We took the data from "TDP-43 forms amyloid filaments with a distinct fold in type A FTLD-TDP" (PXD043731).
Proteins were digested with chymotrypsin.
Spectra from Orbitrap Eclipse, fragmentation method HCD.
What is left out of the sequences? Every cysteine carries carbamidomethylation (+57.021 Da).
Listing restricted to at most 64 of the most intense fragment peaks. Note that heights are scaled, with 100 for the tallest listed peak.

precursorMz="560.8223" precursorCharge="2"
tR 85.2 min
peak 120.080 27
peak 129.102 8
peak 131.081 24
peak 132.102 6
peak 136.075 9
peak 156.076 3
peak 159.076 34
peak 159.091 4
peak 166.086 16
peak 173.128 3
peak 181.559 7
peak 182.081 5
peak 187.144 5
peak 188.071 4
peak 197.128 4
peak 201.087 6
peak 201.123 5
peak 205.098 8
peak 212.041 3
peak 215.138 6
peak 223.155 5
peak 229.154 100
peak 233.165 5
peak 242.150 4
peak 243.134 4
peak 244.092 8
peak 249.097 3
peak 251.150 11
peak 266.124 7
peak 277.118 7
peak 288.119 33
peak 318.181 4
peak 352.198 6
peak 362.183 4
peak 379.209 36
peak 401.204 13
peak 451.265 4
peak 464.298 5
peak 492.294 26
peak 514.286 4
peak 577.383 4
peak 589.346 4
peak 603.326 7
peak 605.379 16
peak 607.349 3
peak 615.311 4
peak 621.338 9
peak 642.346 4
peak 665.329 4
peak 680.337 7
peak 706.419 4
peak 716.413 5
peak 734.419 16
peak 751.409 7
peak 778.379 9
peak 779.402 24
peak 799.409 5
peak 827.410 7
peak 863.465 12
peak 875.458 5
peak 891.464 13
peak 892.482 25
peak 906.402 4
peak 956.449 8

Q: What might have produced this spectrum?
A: SAELIQHIPL
Reliability: 99%
Runners-up: none

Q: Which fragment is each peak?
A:
131.081: a2
132.102: y1
159.076: b2
201.087: int(AE)
223.155: int(HI-CO)
229.154: y2
242.150: int(IQ)
243.134: int(EL)
251.150: int(HI)
266.124: int(QH)
288.119: b3
379.209: int(IQH)
401.204: b4
492.294: int(LIQH)
514.286: b5
607.349: y5
642.346: b6
751.409: a7
779.402: b7
875.458: b8-NH3
892.482: b8
Looks chimeric with: TLHVGDGFEF, 2+, precursor 561.27. Ions: y1 166.086, b2 215.138, b3 352.198, b4 451.265, b7 680.337, b9 956.449